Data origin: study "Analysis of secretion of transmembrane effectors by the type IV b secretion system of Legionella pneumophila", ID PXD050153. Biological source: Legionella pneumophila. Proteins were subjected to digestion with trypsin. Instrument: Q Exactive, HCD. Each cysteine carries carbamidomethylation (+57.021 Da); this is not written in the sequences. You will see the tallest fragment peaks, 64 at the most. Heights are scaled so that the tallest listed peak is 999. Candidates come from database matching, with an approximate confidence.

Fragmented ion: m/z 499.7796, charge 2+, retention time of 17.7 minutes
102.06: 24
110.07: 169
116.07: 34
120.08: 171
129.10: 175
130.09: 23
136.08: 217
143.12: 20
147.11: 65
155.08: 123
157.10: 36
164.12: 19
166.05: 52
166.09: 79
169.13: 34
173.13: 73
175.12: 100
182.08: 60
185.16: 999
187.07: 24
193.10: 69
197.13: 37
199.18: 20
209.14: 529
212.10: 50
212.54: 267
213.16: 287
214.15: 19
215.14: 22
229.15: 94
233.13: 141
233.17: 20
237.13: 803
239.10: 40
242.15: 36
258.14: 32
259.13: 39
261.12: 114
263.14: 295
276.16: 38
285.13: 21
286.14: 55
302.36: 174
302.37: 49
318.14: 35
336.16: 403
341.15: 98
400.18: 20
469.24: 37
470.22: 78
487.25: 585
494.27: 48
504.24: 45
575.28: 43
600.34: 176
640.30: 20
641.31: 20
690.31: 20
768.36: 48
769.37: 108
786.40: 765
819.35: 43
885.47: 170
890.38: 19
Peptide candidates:
1. IVGELPNEK 99%
PTMs: none | Calculated monoisotopic mass: 997.5444 Da | Intensity explained: 44% | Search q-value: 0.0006 | Precursor neutral mass: 997.545 Da
Assignments:
| m/z | ion |
|---|---|
| 147.11 | y(1) |
| 276.16 | y(2) |
| 487.25 | y(4) |
| 600.34 | y(5) |
| 786.40 | y(7) |
| 885.47 | y(8) |
| 213.16 | b(2) |
| 129.10 | y(1)-H2O |
| 130.09 | y(1)-NH3 |
| 258.14 | y(2)-H2O |
| 259.13 | y(2)-NH3 |
| 469.24 | y(4)-H2O |
| 470.22 | y(4)-NH3 |
| 769.37 | y(7)-NH3 |
| 185.16 | a(2) |
| 286.14 | int VGE |
| 341.15 | int PNE |
| 102.06 | imm E |